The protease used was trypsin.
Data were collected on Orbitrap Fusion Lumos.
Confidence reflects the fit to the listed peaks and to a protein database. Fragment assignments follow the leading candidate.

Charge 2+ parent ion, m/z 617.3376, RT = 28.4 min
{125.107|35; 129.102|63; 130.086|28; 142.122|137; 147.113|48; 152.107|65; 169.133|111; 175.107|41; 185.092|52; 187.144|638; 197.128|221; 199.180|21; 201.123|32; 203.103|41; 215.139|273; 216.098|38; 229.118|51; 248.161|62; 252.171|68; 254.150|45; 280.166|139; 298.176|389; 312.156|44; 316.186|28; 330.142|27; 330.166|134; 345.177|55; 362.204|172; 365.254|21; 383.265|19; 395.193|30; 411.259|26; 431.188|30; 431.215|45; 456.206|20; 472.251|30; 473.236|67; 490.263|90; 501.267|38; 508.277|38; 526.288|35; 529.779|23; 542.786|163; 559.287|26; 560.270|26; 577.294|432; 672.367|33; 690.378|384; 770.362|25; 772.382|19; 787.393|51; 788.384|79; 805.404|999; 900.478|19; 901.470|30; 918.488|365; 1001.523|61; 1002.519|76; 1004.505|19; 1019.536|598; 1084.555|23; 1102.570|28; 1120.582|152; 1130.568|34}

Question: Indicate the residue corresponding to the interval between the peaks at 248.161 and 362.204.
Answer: Taking the difference yields 114.043, in agreement with asparagine (N), residue mass 114.043.

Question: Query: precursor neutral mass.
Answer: 1232.661 Da, which is the difference m/z − 1.00728 multiplied by 2.

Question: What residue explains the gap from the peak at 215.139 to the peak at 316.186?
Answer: Taking the difference yields 101.047, in agreement with threonine (T), residue mass 101.048.

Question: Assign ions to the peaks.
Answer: 147.113 is y1+, 248.161 is y2+, 362.204 is y3+, 490.263 is y4+, 577.294 is y5+, 690.378 is y6+, 805.404 is y7+, 918.488 is y8+, 1019.536 is y9+, 1120.582 is y10+, 215.139 is b2+, 316.186 is b3+, 129.102 is y1-H2O+, 130.086 is y1-NH3+, 345.177 is y3-NH3+, 472.251 is y4-H2O+, 473.236 is y4-NH3+, 559.287 is y5-H2O+, 560.270 is y5-NH3+, 672.367 is y6-H2O+, 787.393 is y7-H2O+, 788.384 is y7-NH3+, 900.478 is y8-H2O+, 901.470 is y8-NH3+, 1001.523 is y9-H2O+, 1002.519 is y9-NH3+, 501.267 is y9-H2O++, 1102.570 is y10-H2O+, 197.128 is b2-H2O+, 298.176 is b3-H2O+, 411.259 is b4-H2O+, 526.288 is b5-H2O+, 187.144 is a2+, 175.107 is TT-CO internal, 185.092 is TT-H2O internal, 201.123 is LS internal, 203.103 is TT internal, 216.098 is SQ internal, 229.118 is LD internal, 312.156 is TLD-H2O internal, 330.142 is SQN internal, 330.166 is TLD internal, 431.188 is SQNT internal, 431.215 is TTLD internal

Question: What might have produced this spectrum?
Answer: LTTLDLSQNTK
Posterior probability: 99%
Competing matches: -

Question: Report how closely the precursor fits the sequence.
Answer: That is an error of -0.5 ppm, since the calculated m/z is 617.3379.